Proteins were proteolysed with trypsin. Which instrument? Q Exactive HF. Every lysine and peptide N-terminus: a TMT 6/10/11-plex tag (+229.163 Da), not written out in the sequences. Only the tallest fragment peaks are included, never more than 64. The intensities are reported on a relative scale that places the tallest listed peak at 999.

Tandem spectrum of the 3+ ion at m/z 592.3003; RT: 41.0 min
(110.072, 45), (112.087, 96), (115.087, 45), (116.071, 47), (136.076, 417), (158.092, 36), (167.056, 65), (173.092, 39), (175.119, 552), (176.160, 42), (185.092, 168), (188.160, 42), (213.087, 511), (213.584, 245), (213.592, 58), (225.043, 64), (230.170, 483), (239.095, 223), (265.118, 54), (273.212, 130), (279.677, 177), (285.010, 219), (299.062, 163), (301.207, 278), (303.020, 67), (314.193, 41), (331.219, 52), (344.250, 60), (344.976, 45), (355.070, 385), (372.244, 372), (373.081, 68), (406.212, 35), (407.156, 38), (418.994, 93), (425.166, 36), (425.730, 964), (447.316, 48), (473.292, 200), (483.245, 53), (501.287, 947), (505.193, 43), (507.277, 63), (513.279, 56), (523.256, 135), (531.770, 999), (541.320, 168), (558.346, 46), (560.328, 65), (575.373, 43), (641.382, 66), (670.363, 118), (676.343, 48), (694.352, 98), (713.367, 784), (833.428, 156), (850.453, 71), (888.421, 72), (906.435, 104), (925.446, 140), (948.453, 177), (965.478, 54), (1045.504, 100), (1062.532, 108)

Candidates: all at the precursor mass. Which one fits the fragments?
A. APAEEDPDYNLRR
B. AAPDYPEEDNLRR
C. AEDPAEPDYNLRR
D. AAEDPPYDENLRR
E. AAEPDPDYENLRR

Option E, AAEPDPDYENLRR. How many b and y ions match? 5 for A, 6 for B, 8 for C, 12 for D and 15 for E.

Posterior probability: 99%
Identified fragments:
531.770  y8²⁺
425.730  y6²⁺
501.287  b3
713.367  b5
175.119  y1
213.087  internal-PD
230.170  intact tag
136.076  imm. Y
372.244  b2
301.207  b1
473.292  a3
948.453  y7-NH3
279.677  y4²⁺
185.092  internal-PD-CO
541.320  y4-NH3
833.428  y6-NH3
925.446  b7
523.256  y8-NH3²⁺
273.212  a1
670.363  y5-NH3
1062.532  y8
1045.504  y8-NH3
112.087  imm. R-NH3
850.453  y6
344.250  a2
513.279  internal-ENLR
965.478  y7
483.245  y7²⁺
331.219  y2
558.346  y4
505.193  internal-PDYE
314.193  y2-NH3
407.156  internal-YEN
425.166  internal-PDPD
158.092  y1-NH3